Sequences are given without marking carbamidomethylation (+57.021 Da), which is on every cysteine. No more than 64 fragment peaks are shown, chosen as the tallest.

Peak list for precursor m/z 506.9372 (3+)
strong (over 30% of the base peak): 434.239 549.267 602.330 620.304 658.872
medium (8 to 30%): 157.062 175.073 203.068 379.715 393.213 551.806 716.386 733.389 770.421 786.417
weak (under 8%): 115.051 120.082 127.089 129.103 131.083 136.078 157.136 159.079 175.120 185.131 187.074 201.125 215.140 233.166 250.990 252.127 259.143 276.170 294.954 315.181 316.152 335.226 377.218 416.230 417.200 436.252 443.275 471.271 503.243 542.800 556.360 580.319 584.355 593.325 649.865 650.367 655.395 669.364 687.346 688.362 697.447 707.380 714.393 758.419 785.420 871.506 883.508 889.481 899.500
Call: SDITGRGVLADGTTR
ID confidence: 99%
Other contenders: none in contention
PTMs: none
Chemical formula: C61H107N21O24
Monoisotopic mass: 1517.7798 Da
Error: +6.6 ppm
Explained intensity: 78%
Bonds covered: 13 of 14
Neutral mass: 1517.790 Da
Residues the ladder does not order: G5-R6
Fragment assignments:
  131.083 TG-CO internal
  157.136 LA-CO internal
  159.079 TG internal
  175.073 a(2)
  175.120 y(1)
  185.131 LA internal
  187.074 AD internal
  203.068 b(2)
  215.140 IT internal
  259.143 y(2)-NH3
  276.170 y(2)
  315.181 TGR internal
  316.152 b(3)
  377.218 y(3)
  416.230 y(4)-H2O
  417.200 b(4)
  434.239 y(4)
  542.800 y(11)-H2O^2
  549.267 y(5)
  551.806 y(11)^2
  593.325 y(12)-H2O^2
  602.330 y(12)^2
  620.304 y(6)
  649.865 y(13)-H2O^2
  650.367 y(13)-H2O^2 13C
  658.872 y(13)^2
  687.346 b(7)
  707.380 y(14)-H2O^2
  716.386 y(14)^2
  733.389 y(7)
  758.419 a(8)
  786.417 b(8)
  871.506 a(9)
  889.481 y(9)
  899.500 b(9)

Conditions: The sample was taken from Homo sapiens. Enzymatic digestion was performed using trypsin. Acquired with HCD fragmentation.